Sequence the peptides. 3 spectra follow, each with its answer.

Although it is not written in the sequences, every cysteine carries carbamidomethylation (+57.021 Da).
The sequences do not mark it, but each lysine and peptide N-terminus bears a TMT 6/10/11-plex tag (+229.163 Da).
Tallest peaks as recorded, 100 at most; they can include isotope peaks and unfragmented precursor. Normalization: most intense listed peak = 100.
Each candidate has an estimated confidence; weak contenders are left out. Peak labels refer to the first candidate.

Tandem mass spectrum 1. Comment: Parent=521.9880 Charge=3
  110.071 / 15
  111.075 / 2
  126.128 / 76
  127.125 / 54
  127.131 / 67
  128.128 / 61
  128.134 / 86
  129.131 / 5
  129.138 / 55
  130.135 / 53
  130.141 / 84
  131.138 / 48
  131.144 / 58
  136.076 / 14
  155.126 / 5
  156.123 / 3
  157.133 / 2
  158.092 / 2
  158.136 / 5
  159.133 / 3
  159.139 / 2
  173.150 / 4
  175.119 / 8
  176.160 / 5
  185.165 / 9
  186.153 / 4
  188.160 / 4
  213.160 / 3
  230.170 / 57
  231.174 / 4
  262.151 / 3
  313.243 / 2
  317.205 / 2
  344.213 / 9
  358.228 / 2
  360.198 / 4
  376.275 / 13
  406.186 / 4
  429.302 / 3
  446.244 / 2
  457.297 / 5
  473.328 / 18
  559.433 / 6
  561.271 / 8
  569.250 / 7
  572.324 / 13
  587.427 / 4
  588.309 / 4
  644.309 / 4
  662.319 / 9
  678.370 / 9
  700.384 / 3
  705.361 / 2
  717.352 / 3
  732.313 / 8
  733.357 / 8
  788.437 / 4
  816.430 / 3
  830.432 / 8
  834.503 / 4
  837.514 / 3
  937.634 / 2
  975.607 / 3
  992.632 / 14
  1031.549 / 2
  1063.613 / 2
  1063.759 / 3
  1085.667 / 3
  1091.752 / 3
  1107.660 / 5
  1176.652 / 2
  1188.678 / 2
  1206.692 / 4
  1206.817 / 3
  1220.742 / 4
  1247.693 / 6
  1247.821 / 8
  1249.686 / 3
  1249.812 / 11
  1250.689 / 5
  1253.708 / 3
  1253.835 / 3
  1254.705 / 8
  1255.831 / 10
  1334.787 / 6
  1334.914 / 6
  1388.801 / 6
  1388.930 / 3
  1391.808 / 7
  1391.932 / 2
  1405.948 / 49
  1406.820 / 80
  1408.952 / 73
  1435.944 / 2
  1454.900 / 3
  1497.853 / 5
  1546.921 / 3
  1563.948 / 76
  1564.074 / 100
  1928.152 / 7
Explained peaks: 126.128 -> tag reporter | 127.125 -> tag reporter | 127.131 -> tag reporter | 128.128 -> tag reporter | 128.134 -> tag reporter | 129.131 -> tag reporter | 129.138 -> tag reporter | 130.135 -> tag reporter | 130.141 -> tag reporter | 131.138 -> tag reporter | 131.144 -> tag reporter | 230.170 -> tag ion | 231.174 -> tag ion M+1 | 344.213 -> b1 | 376.275 -> y1 | 429.302 -> a2 | 457.297 -> b2 | 572.324 -> b3 | 700.384 -> b4 | 975.607 -> y4-NH3 | 992.632 -> y4 | 1107.660 -> y5 | 1188.678 -> b6 | 1220.742 -> y6 | 1563.948 -> precursor
Best match: NLDQMKK
Conf.: 90%
Also possible: -
Error: -0.1 ppm
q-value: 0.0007
Measured neutral mass: 1562.942 Da

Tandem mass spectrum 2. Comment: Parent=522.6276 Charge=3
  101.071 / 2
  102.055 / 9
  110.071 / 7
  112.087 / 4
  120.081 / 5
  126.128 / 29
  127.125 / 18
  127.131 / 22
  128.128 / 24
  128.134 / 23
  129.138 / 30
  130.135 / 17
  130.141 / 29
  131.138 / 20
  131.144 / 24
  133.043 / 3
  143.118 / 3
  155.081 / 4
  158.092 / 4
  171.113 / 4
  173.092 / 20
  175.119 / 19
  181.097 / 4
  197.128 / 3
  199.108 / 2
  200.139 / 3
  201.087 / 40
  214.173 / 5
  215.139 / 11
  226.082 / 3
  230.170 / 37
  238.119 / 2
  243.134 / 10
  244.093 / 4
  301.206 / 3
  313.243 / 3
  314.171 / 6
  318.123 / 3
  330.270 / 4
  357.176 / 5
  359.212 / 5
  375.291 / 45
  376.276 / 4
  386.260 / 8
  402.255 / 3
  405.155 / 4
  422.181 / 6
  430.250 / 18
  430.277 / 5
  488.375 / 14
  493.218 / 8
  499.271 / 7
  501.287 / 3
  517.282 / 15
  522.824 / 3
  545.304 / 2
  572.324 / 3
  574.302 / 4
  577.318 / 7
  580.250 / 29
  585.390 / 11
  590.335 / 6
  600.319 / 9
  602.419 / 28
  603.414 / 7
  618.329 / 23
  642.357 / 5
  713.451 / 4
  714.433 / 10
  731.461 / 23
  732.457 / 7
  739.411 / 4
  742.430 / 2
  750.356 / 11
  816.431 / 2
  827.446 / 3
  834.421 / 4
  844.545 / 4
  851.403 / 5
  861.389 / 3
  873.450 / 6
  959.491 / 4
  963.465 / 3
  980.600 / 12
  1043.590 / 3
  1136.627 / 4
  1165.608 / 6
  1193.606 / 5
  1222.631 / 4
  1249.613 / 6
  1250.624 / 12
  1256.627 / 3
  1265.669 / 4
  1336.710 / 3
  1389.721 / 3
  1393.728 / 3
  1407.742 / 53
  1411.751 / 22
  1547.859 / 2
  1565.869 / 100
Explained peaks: 101.071 -> immonium Q | 102.055 -> immonium E | 112.087 -> immonium R-NH3 | 120.081 -> immonium F | 126.128 -> tag reporter | 127.125 -> tag reporter | 127.131 -> tag reporter | 128.128 -> tag reporter | 128.134 -> tag reporter | 129.138 -> tag reporter | 130.135 -> tag reporter | 130.141 -> tag reporter | 131.138 -> tag reporter | 131.144 -> tag reporter | 158.092 -> y1-NH3 | 175.119 -> y1 | 230.170 -> tag ion | 301.206 -> b1 | 402.255 -> a2 | 430.250 -> b2 | 577.318 -> b3 | 603.414 -> y3 | 834.421 -> b5 | 963.465 -> b6 | 1136.627 -> y7 | 1265.669 -> y8 | 1565.869 -> precursor
Best match: AEFQEEAKR
Conf.: 90%
Also possible: -
Error: -0.3 ppm
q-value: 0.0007
Measured neutral mass: 1564.861 Da

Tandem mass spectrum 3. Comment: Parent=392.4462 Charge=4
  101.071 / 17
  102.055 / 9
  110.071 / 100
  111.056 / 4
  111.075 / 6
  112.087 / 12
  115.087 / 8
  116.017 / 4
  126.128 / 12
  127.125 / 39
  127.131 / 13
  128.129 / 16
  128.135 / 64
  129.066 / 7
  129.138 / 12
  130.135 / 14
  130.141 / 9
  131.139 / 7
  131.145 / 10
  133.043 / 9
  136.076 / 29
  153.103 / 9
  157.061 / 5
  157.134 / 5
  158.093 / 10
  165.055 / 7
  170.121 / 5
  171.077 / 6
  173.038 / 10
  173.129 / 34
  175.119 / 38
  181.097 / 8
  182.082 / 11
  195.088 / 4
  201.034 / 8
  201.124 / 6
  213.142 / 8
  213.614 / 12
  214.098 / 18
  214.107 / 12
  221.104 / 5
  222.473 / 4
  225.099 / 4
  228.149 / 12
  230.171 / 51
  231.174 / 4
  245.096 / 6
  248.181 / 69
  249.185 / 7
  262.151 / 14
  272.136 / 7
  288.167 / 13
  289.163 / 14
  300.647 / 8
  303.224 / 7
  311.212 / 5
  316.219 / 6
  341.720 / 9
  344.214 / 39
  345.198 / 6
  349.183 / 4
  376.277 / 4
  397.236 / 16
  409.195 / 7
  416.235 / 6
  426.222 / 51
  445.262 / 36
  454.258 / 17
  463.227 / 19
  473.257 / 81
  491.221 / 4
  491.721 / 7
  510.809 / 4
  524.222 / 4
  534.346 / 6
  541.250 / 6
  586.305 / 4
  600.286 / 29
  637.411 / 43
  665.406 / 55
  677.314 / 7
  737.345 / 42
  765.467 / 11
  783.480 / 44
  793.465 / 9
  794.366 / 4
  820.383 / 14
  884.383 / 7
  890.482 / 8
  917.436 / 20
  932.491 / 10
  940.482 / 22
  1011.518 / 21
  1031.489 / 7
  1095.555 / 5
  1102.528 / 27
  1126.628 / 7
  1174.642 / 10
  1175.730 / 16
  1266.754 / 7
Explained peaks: 102.055 -> immonium E | 110.071 -> immonium H | 111.075 -> immonium H M+1 | 112.087 -> immonium R-NH3 | 126.128 -> tag reporter | 127.125 -> tag reporter | 127.131 -> tag reporter | 128.129 -> tag reporter | 128.135 -> tag reporter | 129.138 -> tag reporter | 130.135 -> tag reporter | 130.141 -> tag reporter | 131.139 -> tag reporter | 131.145 -> tag reporter | 158.093 -> y1-NH3 | 175.119 -> y1 | 230.171 -> tag ion | 231.174 -> tag ion M+1 | 262.151 -> y2 | 300.647 -> y5²⁺ | 316.219 -> a1 | 344.214 -> b1 | 349.183 -> y3 | 445.262 -> a2 | 463.227 -> y4 | 473.257 -> b2 | 491.221 -> y8²⁺ | 600.286 -> y5 | 737.345 -> y6 | 820.383 -> y7-CH4SO | 884.383 -> y7 | 917.436 -> y8-CH4SO
Best match: NELPM(+15.99)HHNSSR
Conf.: 99%
Also possible: -
Error: -0.9 ppm
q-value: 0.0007
Measured neutral mass: 1565.756 Da

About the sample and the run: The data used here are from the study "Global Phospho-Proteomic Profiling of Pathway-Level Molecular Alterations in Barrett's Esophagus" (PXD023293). This sample is of Homo sapiens origin. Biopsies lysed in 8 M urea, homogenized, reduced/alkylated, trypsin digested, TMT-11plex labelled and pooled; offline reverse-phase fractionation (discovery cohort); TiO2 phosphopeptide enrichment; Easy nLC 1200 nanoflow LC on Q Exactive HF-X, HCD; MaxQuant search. The sample: material: esophageal biopsy; multiplexed: Barrett's esophagus, paired adjacent normal and non-Barrett's control biopsies. Protein digestion was performed with trypsin. Instrument of acquisition: Q Exactive HF-X. Fragment m/z values are singly charged equivalents where a charge could be assigned, and as recorded otherwise.